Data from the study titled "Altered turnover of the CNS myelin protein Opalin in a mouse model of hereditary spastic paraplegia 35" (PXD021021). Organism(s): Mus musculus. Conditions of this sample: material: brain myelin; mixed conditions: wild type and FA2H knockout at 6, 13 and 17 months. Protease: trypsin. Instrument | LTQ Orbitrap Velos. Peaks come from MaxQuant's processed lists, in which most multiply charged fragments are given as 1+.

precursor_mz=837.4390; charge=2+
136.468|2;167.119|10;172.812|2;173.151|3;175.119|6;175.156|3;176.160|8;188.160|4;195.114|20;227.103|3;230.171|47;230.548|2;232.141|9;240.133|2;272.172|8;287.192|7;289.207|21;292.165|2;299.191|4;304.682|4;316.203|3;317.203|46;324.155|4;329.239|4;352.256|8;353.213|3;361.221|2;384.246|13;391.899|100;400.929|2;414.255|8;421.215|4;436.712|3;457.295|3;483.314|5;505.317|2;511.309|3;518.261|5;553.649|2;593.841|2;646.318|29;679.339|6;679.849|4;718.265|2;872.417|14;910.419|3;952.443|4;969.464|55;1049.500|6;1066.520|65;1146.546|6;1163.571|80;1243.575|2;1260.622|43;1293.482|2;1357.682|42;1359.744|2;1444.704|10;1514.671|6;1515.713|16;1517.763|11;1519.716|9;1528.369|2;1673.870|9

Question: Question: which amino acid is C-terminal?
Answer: Arginine [R].

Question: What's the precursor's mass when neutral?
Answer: A neutral mass of 1672.863 Da follows from (m/z − 1.00728) × 2.

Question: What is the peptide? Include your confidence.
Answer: (tmt)-SPPPPPPEPTSEGR
Chance of being right: 99%
Competing matches: nothing close

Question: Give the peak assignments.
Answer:
175.119	y1
232.141	y2
646.318	y6
872.417	y8
436.712	y8++
969.464	y9
1066.520	y10
1163.571	y11
1260.622	y12
1357.682	y13
679.339	y13++
317.203	b1
414.255	b2
511.309	b3
952.443	y9-NH3
1049.500	y10-NH3
1146.546	y11-NH3
289.207	a1
483.314	a3
1673.870	precursor
167.119	PP-CO internal
195.114	PP internal
227.103	PE internal
292.165	PPP internal
324.155	PPE internal
518.261	PPPPE internal
230.171	tag ion

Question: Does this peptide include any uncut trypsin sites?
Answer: The peptide contains none.

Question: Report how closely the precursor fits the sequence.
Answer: The expected m/z is 837.4384, making the error +0.7 ppm.

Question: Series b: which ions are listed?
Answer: b1, b2 and b3.